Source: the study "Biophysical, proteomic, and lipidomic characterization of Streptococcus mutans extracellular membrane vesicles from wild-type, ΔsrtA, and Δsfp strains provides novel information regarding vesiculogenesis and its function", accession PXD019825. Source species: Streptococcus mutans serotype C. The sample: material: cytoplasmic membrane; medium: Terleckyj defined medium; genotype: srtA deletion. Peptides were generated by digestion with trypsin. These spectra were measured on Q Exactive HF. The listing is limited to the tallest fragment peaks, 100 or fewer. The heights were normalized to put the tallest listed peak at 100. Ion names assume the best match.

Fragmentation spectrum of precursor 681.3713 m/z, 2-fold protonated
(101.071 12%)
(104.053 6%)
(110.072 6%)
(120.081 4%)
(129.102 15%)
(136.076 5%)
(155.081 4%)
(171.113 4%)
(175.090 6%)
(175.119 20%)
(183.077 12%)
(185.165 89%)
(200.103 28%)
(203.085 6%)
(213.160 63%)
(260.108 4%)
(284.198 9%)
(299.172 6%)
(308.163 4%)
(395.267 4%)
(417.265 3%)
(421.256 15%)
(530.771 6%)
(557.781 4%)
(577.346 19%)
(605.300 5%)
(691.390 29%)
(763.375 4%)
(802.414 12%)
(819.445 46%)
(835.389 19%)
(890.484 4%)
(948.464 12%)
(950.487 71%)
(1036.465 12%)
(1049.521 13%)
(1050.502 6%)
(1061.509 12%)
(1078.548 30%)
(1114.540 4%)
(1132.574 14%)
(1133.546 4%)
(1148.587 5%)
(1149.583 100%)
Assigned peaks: imm Q (101.071), imm M (104.053), imm F (120.081), VA internal (171.113), y1 (175.119), a2 (185.165), AQ internal (200.103), b2 (213.160), QM internal (260.108), b3 (284.198), VAQ internal (299.172), y3 (421.256), y5 (577.346), y6 (691.390), y7-NH3 (802.414), y7 (819.445), y8 (950.487), y9 (1078.548), y10 (1149.583)
First choice: IVAQMQNGVFVR (99%)
Mods: none | Formula: C60H100N18O16S | Explained intensity: 75% | Backbone bonds with an ion: 8 of 11 | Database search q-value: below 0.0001 | Measured neutral mass: 1360.728 Da | Order taken from the database: I1-V2, G8-V9, F10-V11